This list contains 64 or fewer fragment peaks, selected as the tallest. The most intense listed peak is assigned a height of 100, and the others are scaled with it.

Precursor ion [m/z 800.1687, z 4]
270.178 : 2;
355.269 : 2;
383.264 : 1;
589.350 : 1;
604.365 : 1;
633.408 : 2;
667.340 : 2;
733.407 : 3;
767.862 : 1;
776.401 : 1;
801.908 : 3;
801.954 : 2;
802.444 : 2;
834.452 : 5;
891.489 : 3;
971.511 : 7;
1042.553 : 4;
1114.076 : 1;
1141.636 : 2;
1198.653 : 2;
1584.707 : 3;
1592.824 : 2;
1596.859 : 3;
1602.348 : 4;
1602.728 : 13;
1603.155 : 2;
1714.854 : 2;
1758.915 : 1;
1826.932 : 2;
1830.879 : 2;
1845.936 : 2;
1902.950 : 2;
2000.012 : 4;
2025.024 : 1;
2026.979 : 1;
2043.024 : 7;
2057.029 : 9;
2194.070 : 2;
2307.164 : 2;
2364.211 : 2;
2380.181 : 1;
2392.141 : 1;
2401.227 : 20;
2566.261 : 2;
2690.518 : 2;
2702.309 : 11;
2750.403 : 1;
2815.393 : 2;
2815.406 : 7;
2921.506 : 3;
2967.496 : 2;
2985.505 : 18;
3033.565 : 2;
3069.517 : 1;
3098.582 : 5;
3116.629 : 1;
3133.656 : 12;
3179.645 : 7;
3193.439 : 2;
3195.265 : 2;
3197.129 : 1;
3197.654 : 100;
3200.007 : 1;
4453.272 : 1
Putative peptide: VLGLLHEELHGPGSM[Oxidation]GALNTLAHTEVTLSGK
Estimated confidence: 99%
Elemental formula: C139H229N39O45S
Calculated monoisotopic mass: 3196.6550 Da
Precursor error: -2.9 ppm
Share of listed intensity explained: 69%
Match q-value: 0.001
Precursor neutral mass: 3196.646 Da
Order not shown by the fragments: M15-A17, L18-T20, V26-K31
Peaks accounted for:
* 270.178 = b3
* 355.269 = a4
* 383.264 = b4
* 604.365 = y6
* 633.408 = b6
* 667.340 = y20(3+)
* 733.407 = y7
* 834.452 = y8
* 891.489 = b8
* 971.511 = y9
* 1042.553 = y10
* 1114.076 = b22(2+)
* 1141.636 = b10
* 1198.653 = b11
* 1714.854 = b17
* 1758.915 = y17
* 1845.936 = y18
* 1902.950 = y19
* 2000.012 = y20
* 2025.024 = b20-H2O
* 2043.024 = b20
* 2057.029 = y21
* 2194.070 = y22
* 2307.164 = y23
* 2364.211 = b23
* 2702.309 = y26
* 2815.406 = y27
* 2921.506 = y29-CH4SO
* 2967.496 = y29-H2O
* 2985.505 = y29
* 3033.565 = b30-H2O
* 3098.582 = y30
* 3197.654 = precursor

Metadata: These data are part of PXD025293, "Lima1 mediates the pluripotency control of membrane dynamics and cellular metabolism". The sample is from Mus musculus. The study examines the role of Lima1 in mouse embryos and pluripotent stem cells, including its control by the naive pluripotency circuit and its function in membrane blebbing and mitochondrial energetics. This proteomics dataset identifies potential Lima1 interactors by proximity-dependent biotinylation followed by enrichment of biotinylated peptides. Experimental condition: treatment: proximity-dependent biotinylation of Lima1 interactors; extract: anti-biotin antibody enrichment of biotinylated peptides. The proteins were cleaved with trypsin. Analysis was carried out on timsTOF Pro. Note that fragments of known charge are reported as if singly charged.